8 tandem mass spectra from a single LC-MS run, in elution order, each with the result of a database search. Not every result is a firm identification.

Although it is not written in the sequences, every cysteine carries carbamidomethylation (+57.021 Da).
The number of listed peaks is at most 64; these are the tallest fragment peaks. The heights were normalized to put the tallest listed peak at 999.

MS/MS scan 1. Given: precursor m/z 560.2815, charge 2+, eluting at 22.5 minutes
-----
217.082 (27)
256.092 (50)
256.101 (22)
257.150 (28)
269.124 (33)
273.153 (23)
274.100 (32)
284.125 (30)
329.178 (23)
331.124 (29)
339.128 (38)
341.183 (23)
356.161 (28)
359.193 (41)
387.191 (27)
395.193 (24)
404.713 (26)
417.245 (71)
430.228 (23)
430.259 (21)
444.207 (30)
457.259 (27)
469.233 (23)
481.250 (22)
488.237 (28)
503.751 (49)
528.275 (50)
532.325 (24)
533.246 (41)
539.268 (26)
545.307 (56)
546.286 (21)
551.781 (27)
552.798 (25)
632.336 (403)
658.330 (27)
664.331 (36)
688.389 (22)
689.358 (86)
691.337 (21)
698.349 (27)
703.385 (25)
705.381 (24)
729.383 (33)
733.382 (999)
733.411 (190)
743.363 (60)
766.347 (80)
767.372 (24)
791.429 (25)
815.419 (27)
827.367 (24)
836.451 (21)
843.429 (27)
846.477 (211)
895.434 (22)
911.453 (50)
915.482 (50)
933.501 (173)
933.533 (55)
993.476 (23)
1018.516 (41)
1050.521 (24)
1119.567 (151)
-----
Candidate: ADSITSQLER, 99%
Peak identities: 256.092 [b3-H2O]; 274.100 [b3]; 359.193 [a4]; 387.191 [b4]; 417.245 [y3]; 430.228 [int(ITSQ)]; 488.237 [b5]; 528.275 [y4-NH3]; 545.307 [y4]; 551.781 [precursor-NH3²⁺]; 632.336 [y5]; 733.382 [y6]; 846.477 [y7]; 915.482 [y8-H2O]; 933.501 [y8]; 1119.567 [precursor]

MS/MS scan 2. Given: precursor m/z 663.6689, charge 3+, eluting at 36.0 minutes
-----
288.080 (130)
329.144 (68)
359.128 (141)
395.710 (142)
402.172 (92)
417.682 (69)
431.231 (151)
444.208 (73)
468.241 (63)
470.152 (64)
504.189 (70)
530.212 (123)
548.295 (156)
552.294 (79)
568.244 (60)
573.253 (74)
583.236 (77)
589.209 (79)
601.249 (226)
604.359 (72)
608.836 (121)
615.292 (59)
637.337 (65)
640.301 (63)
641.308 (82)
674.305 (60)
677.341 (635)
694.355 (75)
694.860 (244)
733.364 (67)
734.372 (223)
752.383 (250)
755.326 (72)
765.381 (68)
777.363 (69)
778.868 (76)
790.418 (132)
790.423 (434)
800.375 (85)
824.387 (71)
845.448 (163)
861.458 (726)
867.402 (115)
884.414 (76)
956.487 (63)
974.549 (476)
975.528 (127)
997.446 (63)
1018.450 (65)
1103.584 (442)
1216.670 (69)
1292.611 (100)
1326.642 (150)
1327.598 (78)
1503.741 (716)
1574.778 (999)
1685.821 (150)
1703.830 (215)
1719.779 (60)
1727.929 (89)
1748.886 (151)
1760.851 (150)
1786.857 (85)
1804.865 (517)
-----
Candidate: ALTEAN[Deamidated]GDIELAIENMRK, 99%
Peak identities: 288.080 [int(N[Deamidated]GD)]; 395.710 [y6²⁺]; 431.231 [y7²⁺]; 468.241 [b5-H2O]; 548.295 [y4]; 552.294 [y9²⁺]; 608.836 [y10²⁺]; 640.301 [b7-H2O]; 677.341 [y5]; 694.860 [y12²⁺]; 752.383 [y13²⁺]; 755.326 [b8-H2O]; 790.423 [y6]; 861.458 [y7]; 974.549 [y8]; 997.446 [b10-H2O]; 1103.584 [y9]; 1216.670 [y10]; 1503.741 [y13]; 1574.778 [y14]; 1685.821 [y15-H2O]; 1703.830 [y15]; 1786.857 [y16-H2O]; 1804.865 [y16]

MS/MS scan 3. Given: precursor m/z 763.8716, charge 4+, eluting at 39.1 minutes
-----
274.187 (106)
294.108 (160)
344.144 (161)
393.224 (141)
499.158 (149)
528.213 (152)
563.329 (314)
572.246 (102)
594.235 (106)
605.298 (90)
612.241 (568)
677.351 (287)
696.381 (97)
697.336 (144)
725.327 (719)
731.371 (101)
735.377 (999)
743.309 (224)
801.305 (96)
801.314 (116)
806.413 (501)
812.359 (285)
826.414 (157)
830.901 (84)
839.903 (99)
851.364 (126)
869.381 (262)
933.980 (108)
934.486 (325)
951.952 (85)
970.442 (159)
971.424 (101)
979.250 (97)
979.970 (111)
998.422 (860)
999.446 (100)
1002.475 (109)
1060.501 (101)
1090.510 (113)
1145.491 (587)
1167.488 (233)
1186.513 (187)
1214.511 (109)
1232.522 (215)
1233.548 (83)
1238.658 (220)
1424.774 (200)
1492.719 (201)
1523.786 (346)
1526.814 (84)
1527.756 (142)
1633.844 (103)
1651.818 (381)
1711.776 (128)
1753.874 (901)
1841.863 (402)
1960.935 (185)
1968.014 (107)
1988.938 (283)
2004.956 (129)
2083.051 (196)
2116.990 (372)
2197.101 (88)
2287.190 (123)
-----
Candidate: FAHSN[Deamidated]GQLNDTLTEVADGTLRDLGHDVR, 75% / something else, 25%
Peak identities: 274.187 [y2]; 677.351 [y12²⁺]; 696.381 [y6]; 743.309 [b7]; 933.980 [y17²⁺]; 970.442 [b9]; 1186.513 [b11]; 1238.658 [y11]; 1523.786 [y14]; 1753.874 [y16]; 1968.014 [y18]; 2083.051 [y19]; 2197.101 [y20]

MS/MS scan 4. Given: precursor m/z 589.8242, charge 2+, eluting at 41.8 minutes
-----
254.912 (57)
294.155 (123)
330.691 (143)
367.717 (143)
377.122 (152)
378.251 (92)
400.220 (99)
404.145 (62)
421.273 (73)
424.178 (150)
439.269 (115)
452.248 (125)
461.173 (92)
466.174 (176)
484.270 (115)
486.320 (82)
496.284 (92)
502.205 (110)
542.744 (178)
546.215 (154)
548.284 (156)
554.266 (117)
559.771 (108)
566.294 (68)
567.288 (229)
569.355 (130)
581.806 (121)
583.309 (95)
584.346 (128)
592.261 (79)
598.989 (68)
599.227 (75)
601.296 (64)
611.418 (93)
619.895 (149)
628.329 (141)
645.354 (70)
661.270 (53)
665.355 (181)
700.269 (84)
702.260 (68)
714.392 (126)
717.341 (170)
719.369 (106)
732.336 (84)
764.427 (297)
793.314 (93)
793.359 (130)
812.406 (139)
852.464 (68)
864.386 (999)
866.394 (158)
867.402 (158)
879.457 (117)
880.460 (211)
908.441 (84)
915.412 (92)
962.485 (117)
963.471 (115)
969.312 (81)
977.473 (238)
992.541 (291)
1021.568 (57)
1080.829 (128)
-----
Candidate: SVLDVVNAFSK, 99%
Peak identities: 452.248 [y4]; 548.284 [y5-H2O]; 566.294 [y5]; 665.355 [y6]; 764.427 [y7]; 879.457 [y8]; 992.541 [y9]

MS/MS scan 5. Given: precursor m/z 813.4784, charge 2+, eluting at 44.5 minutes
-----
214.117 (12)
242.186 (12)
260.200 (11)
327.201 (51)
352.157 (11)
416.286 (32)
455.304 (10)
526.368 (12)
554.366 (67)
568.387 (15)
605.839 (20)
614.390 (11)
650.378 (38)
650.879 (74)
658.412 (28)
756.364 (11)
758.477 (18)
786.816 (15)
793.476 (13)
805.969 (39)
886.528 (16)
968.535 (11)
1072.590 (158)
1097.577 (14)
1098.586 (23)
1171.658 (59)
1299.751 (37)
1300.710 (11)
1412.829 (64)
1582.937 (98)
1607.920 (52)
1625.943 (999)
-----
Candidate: [Carbamyl]-GIIKVGEEVEIVGIK, 85% / something else, 15%
Peak identities: 214.117 [b2]; 242.186 [y2-H2O]; 260.200 [y2]; 327.201 [b3]; 416.286 [y4]; 455.304 [b4]; 526.368 [a5]; 554.366 [b5]; 605.839 [b11²⁺]; 650.378 [y12²⁺]; 658.412 [y6]; 886.528 [y8]; 968.535 [b9]; 1072.590 [y10]; 1097.577 [b10]; 1171.658 [y11]; 1299.751 [y12]; 1412.829 [y13]; 1625.943 [precursor]

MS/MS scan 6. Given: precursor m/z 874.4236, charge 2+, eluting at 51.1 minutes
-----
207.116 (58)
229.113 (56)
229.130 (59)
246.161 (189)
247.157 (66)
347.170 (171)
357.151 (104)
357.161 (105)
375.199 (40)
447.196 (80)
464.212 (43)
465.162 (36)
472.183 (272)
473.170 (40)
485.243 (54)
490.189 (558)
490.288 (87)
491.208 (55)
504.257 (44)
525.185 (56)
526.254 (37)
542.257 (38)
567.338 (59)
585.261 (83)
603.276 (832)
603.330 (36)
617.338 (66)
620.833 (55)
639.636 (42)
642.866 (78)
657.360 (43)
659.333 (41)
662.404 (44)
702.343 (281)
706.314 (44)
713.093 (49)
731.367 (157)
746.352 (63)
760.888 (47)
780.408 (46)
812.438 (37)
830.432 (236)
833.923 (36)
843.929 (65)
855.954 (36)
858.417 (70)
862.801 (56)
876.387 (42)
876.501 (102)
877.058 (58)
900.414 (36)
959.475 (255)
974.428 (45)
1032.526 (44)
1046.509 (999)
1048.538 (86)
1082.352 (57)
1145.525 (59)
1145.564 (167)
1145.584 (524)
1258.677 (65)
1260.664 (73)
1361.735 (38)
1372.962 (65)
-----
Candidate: [Carbamyl]-PSFDIVSEVDLQEAR, 85% / something else, 15%
Peak identities: 229.130 [y2-NH3]; 347.170 [a3]; 357.161 [b3-H2O]; 375.199 [y3]; 472.183 [b4-H2O]; 485.243 [y4-H2O]; 490.189 [b4]; 585.261 [b5-H2O]; 603.276 [b5]; 620.833 [y11-H2O²⁺]; 702.343 [b6]; 731.367 [y6]; 760.888 [y13²⁺]; 812.438 [y7-H2O]; 830.432 [y7]; 900.414 [b8-H2O]; 959.475 [y8]; 1046.509 [y9]; 1145.584 [y10]; 1258.677 [y11]

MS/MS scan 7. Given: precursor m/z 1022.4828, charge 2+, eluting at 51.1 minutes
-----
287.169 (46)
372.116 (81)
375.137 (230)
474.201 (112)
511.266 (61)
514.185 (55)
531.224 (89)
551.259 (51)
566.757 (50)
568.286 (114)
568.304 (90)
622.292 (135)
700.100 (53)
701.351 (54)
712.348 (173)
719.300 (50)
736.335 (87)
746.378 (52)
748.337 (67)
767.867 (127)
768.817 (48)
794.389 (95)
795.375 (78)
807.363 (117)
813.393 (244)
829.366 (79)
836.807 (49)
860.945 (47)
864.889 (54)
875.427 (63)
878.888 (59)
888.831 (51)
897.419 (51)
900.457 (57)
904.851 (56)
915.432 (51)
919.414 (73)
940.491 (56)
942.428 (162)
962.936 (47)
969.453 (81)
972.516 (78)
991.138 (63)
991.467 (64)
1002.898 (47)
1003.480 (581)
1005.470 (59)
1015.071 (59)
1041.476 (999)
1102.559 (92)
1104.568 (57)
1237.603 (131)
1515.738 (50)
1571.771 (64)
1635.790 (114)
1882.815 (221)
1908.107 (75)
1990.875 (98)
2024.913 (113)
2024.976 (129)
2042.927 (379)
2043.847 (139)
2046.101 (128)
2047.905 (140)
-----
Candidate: DQMVGPWQVPVANCAVTTA, 90%
Peak identities: 375.137 [b3]; 474.201 [b4]; 511.266 [int(PWQV)]; 531.224 [b5]; 622.292 [y6]; 719.300 [y7-NH3]; 736.335 [y7]; 807.363 [y8]; 942.428 [b8]; 1003.480 [y10]; 1041.476 [b9]; 1102.559 [y11]; 1237.603 [b11]

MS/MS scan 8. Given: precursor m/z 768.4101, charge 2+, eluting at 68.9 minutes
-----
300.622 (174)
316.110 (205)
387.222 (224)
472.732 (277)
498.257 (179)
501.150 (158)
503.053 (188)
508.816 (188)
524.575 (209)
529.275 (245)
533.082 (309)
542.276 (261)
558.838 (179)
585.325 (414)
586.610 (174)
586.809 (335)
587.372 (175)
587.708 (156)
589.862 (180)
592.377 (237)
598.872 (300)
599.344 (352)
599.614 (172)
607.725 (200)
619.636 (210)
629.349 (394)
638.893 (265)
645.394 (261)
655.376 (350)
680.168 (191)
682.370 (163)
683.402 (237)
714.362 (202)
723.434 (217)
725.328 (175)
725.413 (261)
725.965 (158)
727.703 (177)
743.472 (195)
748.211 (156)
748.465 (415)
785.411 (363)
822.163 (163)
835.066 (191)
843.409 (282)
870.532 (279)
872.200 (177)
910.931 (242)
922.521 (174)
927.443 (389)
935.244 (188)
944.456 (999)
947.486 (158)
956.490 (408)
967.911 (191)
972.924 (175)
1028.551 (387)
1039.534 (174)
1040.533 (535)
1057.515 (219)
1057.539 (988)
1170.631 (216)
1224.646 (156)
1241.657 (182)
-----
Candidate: TLATELADELLAIY, 85% / something else, 15%
Peak identities: 387.222 [b4]; 498.257 [b5-H2O]; 592.377 [y5]; 629.349 [b6]; 682.370 [b7-H2O]; 944.456 [b9]; 1039.534 [b10-H2O]; 1057.539 [b10]; 1170.631 [b11]; 1241.657 [b12]

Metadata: The study's record names Saccharomyces cerevisiae and Escherichia coli str. K-12 substr. W3110. The sample: extract: newly synthesised protein eluate (amino acid-blocked streptavidin beads). Digestion protease: trypsin. Acquired on Bruker Daltonics timsTOF series.